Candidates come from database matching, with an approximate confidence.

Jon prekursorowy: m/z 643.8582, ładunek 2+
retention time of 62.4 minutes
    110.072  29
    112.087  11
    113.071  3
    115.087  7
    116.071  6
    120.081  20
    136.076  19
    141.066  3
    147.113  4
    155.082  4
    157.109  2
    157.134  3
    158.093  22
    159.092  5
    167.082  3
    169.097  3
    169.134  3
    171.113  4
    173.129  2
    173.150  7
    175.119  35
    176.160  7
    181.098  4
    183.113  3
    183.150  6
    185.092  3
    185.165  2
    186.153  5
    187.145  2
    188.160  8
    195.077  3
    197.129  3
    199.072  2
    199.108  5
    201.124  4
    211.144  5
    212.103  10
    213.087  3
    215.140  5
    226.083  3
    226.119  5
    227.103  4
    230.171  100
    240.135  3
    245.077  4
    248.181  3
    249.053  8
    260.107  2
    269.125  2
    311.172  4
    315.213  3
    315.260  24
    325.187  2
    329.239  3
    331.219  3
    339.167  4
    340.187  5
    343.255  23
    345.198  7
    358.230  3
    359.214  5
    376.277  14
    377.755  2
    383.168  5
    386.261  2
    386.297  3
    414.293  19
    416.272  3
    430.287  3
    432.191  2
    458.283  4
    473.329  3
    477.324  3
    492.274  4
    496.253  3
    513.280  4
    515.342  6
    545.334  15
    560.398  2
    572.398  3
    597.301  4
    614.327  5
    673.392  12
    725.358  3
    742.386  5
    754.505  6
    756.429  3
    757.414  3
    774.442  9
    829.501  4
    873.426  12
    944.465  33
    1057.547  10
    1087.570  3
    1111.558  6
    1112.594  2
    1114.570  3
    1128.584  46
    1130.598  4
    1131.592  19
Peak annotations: 112.09: immonium R-NH3 | 157.11: y1-H2O | 158.09: y1-NH3 | 175.12: y1 | 226.08: internal D[Dehydrated]AG | 230.17: intact tag | 315.26: a1 | 339.17: internal LD[Dehydrated]AG | 343.26: b1 | 383.17: y4-NH3 | 386.30: a2 | 414.29: b2 | 432.19: internal AMQT | 496.25: y5-NH3 | 513.28: y5 | 545.33: b3 | 597.30: y6-NH3 | 614.33: y6 | 673.39: b4 | 725.36: y7-NH3 | 742.39: y7 | 756.43: b5-H2O | 757.41: b5-NH3 | 774.44: b5 | 873.43: y8 | 944.47: y9 | 1112.59: b9
Peptide call: [TMT6plex]-IAMQTLD[Dehydrated]AGR
Chance of being right: 85%
Mods: a TMT 6/10/11-plex tag on the N-terminus and dehydration on D7 | Theoretical neutral mass: 1285.7015 Da | Backbone bonds with an ion: 6 of 9 | Protein match: Short-chain specific acyl-CoA dehydrogenase, mitochondrial (Arc42, Q9VDT1) | Species: Drosophila melanogaster | Stretches of unproven order: L6-G9

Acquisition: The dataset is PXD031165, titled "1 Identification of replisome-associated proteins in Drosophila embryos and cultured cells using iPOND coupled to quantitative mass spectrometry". Species: Drosophila melanogaster. Conditions of this sample: extract: iPOND streptavidin pull-down of EdU-labelled nascent chromatin; multiplexed conditions: EdU pulse and thymidine chase replicates. The protease used was trypsin. The fragments were produced by HCD.